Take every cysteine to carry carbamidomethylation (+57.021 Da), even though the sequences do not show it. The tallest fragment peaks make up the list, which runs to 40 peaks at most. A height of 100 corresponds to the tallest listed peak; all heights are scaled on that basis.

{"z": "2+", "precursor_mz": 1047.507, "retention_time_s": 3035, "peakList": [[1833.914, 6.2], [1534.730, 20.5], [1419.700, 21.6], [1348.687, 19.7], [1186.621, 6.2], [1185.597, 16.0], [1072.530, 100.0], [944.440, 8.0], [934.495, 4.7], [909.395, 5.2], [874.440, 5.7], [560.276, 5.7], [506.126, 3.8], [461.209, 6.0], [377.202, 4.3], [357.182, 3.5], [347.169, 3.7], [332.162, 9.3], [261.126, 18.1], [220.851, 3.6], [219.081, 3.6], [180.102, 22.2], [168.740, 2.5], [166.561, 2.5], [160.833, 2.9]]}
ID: LM[Oxidation]AEVDAYIPTPERDTEK (prob. 0.99)
Modifications: oxidation on M2
Molecular formula: C90H144N22O33S
Theoretical neutral mass: 2092.9987 Da
Explained intensity: 79%
Bond coverage: 10 of 17
Precursor neutral mass: 2092.999 Da
Order not fixed by the main ion series: L1-M2, P10-T11, P12-D15, T16-K18
Assignments: internal-M[Oxidation]A = 219.08 | b2 = 261.13 | b3 = 332.16 | y3 = 377.20 | b4 = 461.21 | b5 = 560.28 | y7 = 874.44 | b8 = 909.40 | y9 = 1072.53 | y10 = 1185.60 | y11 = 1348.69 | y12 = 1419.70 | y13 = 1534.73 | y16 = 1833.91

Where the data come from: Conditions of this sample: organism: Helicobacter pylori. The peptides come from proteins digested with trypsin.